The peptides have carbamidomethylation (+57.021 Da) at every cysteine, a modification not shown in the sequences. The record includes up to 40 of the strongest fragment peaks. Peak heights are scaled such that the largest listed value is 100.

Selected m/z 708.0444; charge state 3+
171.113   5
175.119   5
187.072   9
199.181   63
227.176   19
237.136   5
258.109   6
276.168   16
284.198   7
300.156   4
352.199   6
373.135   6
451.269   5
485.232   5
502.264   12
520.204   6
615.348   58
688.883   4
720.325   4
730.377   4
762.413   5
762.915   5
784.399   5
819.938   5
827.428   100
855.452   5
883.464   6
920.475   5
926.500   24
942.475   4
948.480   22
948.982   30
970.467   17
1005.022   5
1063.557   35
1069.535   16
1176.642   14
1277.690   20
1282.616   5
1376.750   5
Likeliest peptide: LLGEADFVTLHVPDLPETR, probability 0.99
Elemental formula: C96H152N24O30; Calculated mass: 2121.1106 Da; Precursor mass error: +0.4 ppm; Intensity explained: 88%; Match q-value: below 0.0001; Source protein: 2-oxoglutarate reductase (FUG_LOCUS343220, A0A2H3HEG3); Order not shown by the fragments: P16-E17
Annotation: 175.119 = y1 | 276.168 = y2 | 502.264 = y4 | 615.348 = y5 | 730.377 = y6 | 827.428 = y7 | 926.500 = y8 | 1063.557 = y9 | 1176.642 = y10 | 1277.690 = y11 | 1376.750 = y12 | 688.883 = y12++ | 762.413 = y13++ | 819.938 = y14++ | 855.452 = y15++ | 948.480 = y17++ | 1005.022 = y18++ | 227.176 = b2 | 284.198 = b3 | 485.232 = y4-NH3 | 199.181 = a2 | 171.113 = internal LG | 187.072 = internal GE | 237.136 = internal HV | 258.109 = internal GEA | 300.156 = internal LGE | 352.199 = internal TLH | 373.135 = internal GEAD | 451.269 = internal VTLH | 762.915 = y13++ isotope | 948.982 = y17++ isotope

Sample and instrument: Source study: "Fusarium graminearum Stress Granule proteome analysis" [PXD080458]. Source organism: Fusarium graminearum. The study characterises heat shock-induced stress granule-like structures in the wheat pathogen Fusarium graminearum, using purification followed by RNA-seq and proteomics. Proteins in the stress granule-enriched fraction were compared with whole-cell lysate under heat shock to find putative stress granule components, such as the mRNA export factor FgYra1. Digestion enzyme: trypsin. What were the spectra measured on? Q Exactive.